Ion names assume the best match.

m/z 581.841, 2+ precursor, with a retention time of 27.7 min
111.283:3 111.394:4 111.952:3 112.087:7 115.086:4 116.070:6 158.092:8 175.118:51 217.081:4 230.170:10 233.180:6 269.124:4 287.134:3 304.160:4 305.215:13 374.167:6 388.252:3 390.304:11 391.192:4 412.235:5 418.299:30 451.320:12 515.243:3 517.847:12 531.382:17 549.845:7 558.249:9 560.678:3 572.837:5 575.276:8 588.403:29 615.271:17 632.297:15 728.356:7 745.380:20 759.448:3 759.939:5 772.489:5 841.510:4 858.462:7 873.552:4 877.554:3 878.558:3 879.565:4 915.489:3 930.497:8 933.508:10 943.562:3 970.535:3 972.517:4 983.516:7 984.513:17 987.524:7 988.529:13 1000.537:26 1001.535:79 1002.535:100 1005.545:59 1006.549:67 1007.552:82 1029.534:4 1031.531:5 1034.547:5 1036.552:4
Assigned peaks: 175.118: y1 +R | 304.160: y2 +E | 391.192: y3 +S | 575.276: y5 +PS | 632.297: y6 +G | 745.380: y7 +L | 418.299: b1 +(+304.21)-L | 531.382: b2 +L | 588.403: b3 +G | 772.489: b5 +PS | 158.092: y1-NH3 | 287.134: y2-NH3 | 374.167: y3-NH3 | 558.249: y5-NH3 | 615.271: y6-NH3 | 728.356: y7-NH3 | 841.510: b6-H2O | 390.304: a1 | 572.837: precursor-H2O 2+ | 112.087: Imm-R-NH3 | 305.215: whole tag
Proposed peptides: {"(+304.21)-LLGPSSER": "99%"}
Modifications: a TMTpro tag on the N-terminus
Intensity explained: 30%
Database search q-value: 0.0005
Protein match: Intersectin-2 (ITSN2, Q9NZM3)
Position in protein: 1114-1121
Neutral mass: 1161.667 Da
Order not shown by the fragments: P4-S5

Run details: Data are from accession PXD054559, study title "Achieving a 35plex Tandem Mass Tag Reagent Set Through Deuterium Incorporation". Species sampled: Homo sapiens. Experimental condition: material: cells. Cleaved with trypsin. MS/MS fragmentation: HCD.